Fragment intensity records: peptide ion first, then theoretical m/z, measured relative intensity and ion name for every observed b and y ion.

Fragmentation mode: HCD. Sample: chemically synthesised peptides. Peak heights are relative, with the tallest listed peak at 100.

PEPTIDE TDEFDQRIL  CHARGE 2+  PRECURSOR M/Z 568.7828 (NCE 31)
132.102 / 10.0 = y1
217.082 / 90.0 = b2
346.124 / 35.0 = b3
396.224 / 4.0 = y6++
401.287 / 14.0 = y3
446.693 / 4.0 = b7++
493.193 / 4.0 = b4
529.346 / 100.0 = y4
644.373 / 74.0 = y5
791.441 / 86.0 = y6
892.380 / 10.0 = b7
920.484 / 86.0 = y7
1035.510 / 28.0 = y8

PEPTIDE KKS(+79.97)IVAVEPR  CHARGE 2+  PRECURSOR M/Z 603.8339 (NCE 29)
175.119 / 8.0 = y1
257.197 / 46.0 = b2
272.172 / 100.0 = y2
401.214 / 14.0 = y3
500.283 / 8.0 = y4
539.786 / 19.0 = y9++
571.320 / 32.0 = y5
636.348 / 10.0 = b5
670.388 / 38.0 = y6
707.385 / 3.0 = b6
783.472 / 35.0 = y7
806.454 / 7.0 = b7
935.496 / 29.0 = b8
950.471 / 28.0 = y8

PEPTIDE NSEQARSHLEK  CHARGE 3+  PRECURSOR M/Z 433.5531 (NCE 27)
147.113 / 18.0 = y1
202.082 / 7.0 = b2
276.155 / 8.0 = y2
385.219 / 3.0 = y6++
389.239 / 7.0 = y3
420.738 / 15.0 = y7++
484.767 / 36.0 = y8++
526.298 / 2.0 = y4
549.289 / 59.0 = y9++
576.773 / 1.0 = b10++
592.805 / 100.0 = y10++
613.330 / 3.0 = y5

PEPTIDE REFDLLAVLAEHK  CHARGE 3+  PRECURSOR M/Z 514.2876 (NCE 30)
147.113 / 3.0 = y1
274.627 / 1.0 = b4++
284.172 / 22.0 = y2
299.171 / 11.0 = y5++
331.169 / 3.0 = b5++
348.706 / 9.0 = y6++
384.224 / 8.0 = y7++
387.711 / 7.0 = b6++
413.214 / 8.0 = y3
423.229 / 12.0 = b7++
433.219 / 2.0 = b3
440.766 / 2.0 = y8++
472.764 / 2.0 = b8++
484.251 / 44.0 = y4
548.246 / 42.0 = b4
597.336 / 61.0 = y5
661.330 / 100.0 = b5
696.404 / 36.0 = y6
767.441 / 44.0 = y7
774.414 / 39.0 = b6
845.452 / 48.0 = b7
880.525 / 3.0 = y8
944.520 / 15.0 = b8

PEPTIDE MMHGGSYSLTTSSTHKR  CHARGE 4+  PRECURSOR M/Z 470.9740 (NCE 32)
175.119 / 24.0 = y1
210.122 / 2.0 = y5+++
220.640 / 2.0 = y3++
271.164 / 3.0 = y4++
301.115 / 2.0 = b6++
303.214 / 9.0 = y2
314.680 / 6.0 = y5++
358.196 / 29.0 = y6++
400.147 / 12.0 = b3
408.720 / 50.0 = y7++
426.162 / 3.0 = b8++
440.273 / 10.0 = y3
457.169 / 3.0 = b4
459.244 / 100.0 = y8++
514.190 / 5.0 = b5
515.786 / 22.0 = y9++
540.269 / 3.0 = y15+++
541.320 / 11.0 = y4
559.302 / 24.0 = y10++
601.222 / 21.0 = b6
628.353 / 21.0 = y5
715.385 / 46.0 = y6
741.371 / 4.0 = y14++
764.285 / 8.0 = b7
816.432 / 19.0 = y7
851.317 / 13.0 = b8
917.480 / 11.0 = y8
964.402 / 2.0 = b9